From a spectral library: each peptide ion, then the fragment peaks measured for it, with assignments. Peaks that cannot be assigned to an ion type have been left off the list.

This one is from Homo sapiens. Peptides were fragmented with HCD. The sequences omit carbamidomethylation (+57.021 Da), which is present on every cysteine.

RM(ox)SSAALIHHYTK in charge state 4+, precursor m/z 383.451
* 110.071   43 = immonium H
* 129.102   55 = y1-H2O
* 130.086   26 = y1-NH3
* 147.113   33 = y1
* 157.133   34 = internal AL-CO
* 185.128   21 = internal AL
* 230.602   25 = b4-H2O(2+)
* 240.145   48 = b2-CH4SO
* 248.160   21 = y2
* 251.150   27 = internal IH
* 256.164   21 = internal AAL
* 275.124   52 = b5(2+)
* 301.129   49 = internal HY
* 304.143   100 = b2
* 343.174   64 = y5(2+)
* 373.165   22 = b3-H2O
* 391.174   20 = b3
* 399.716   48 = y6(2+)
* 411.223   34 = y3
* 414.209   22 = b4-CH4SO
* 456.258   35 = y7(2+)
* 460.197   33 = b4-H2O
* 478.207   34 = b4
* 485.248   23 = b5-CH4SO
* 491.777   38 = y8(2+)
* 530.271   21 = y4-H2O
* 548.282   68 = y4
* 685.341   74 = y5
* 798.429   24 = y6
Chance of being right: 99%

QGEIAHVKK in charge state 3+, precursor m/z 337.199
* 110.072   59 = immonium H
* 129.103   100 = y1-H2O
* 130.087   30 = y1-NH3
* 147.113   44 = y1
* 169.062   33 = b2-NH3
* 209.104   40 = internal AH
* 228.172   20 = internal VK
* 237.135   19 = internal HV
* 256.172   31 = y4(2+)
* 275.209   33 = y2
* 291.692   67 = y5(2+)
* 297.120   22 = b3-H2O
* 298.105   17 = b3-NH3
* 308.173   22 = internal AHV
* 309.655   33 = b6-H2O(2+)
* 331.196   90 = precursor-H2O(3+)
* 348.234   51 = y6(2+)
* 374.277   37 = y3
* 403.751   44 = y7-H2O(2+)
* 410.205   27 = b4-H2O
* 432.248   33 = b8(2+)
* 441.263   28 = y8(2+)
* 481.243   40 = b5-H2O
* 511.338   29 = y4
* 582.375   42 = y5
* 618.303   14 = b6-H2O
* 619.287   17 = b6-NH3
Chance of being right: 99%

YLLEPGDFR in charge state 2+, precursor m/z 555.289
* 120.082   8 = immonium F
* 136.077   67 = immonium Y
* 175.120   9 = y1
* 199.182   2 = internal LL-CO
* 215.140   7 = internal LE-CO
* 227.176   3 = internal LL
* 243.135   8 = internal LE
* 249.161   78 = a2
* 270.110   5 = internal PGD
* 277.156   49 = b2
* 296.149   10 = y5(2+)
* 305.163   3 = y2-NH3
* 322.189   66 = y2
* 356.220   1 = internal LLE
* 390.241   8 = b3
* 494.237   5 = y4
* 573.283   1 = y5-H2O
* 574.265   7 = y5-NH3
* 591.292   100 = y5
* 702.326   8 = y6-H2O
* 720.336   27 = y6
* 833.420   62 = y7
* 946.504   6 = y8
Chance of being right: 99%